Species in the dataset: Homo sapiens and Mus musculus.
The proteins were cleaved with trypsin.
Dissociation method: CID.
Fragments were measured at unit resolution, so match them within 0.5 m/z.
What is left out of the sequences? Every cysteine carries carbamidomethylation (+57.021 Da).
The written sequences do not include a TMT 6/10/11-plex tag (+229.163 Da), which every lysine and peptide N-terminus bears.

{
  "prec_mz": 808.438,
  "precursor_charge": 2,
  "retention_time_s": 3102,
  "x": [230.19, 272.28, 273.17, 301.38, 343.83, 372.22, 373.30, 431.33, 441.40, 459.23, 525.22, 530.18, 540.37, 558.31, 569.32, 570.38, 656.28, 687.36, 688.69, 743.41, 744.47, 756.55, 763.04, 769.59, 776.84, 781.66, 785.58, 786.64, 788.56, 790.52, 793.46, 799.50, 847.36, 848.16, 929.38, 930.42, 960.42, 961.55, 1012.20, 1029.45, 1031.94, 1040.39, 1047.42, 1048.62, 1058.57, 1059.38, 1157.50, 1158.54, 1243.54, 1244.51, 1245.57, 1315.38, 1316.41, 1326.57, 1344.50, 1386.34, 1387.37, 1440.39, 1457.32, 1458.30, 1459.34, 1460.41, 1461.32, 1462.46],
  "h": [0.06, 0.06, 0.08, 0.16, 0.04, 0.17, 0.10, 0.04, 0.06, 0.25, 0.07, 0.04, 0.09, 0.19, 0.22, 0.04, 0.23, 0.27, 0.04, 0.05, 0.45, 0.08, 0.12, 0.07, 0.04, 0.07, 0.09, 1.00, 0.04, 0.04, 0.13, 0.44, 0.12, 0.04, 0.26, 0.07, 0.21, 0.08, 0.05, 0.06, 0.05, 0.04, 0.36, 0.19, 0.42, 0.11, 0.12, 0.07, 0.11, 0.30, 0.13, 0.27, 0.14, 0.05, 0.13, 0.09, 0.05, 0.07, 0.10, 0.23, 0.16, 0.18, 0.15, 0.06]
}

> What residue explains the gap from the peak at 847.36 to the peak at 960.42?
A residue mass of 113.08, that of leucine or isoleucine (L/I), matches the observed gap of 113.06.

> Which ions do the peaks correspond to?
272.28 is y2 +PR | 569.32 is y5 +PVT | 656.28 is y6 +S | 929.38 is y8 +CI | 1058.57 is y9 +E | 1157.50 is y10 +V | 1244.51 is y11 +S | 372.22 is b2 +AA | 459.23 is b3 +S | 558.31 is b4 +V | 687.36 is b5 +E | 847.36 is b6 +C | 960.42 is b7 +I | 1047.42 is b8 +S | 1243.54 is b10 +PV | 1344.50 is b11 +T | 1040.39 is y9-H2O | 540.37 is b4-H2O | 1029.45 is b8-H2O | 1326.57 is b11-H2O | 273.17 is a1 | 431.33 is a3 | 799.50 is prec-H2O^2 | 570.38 is y5 13C | 930.42 is y8 13C | 961.55 is b7 13C | 1059.38 is y9 13C | 1158.54 is y10 13C | 1245.57 is y11 13C

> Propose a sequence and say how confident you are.
  AASVECISPVTPR - 99%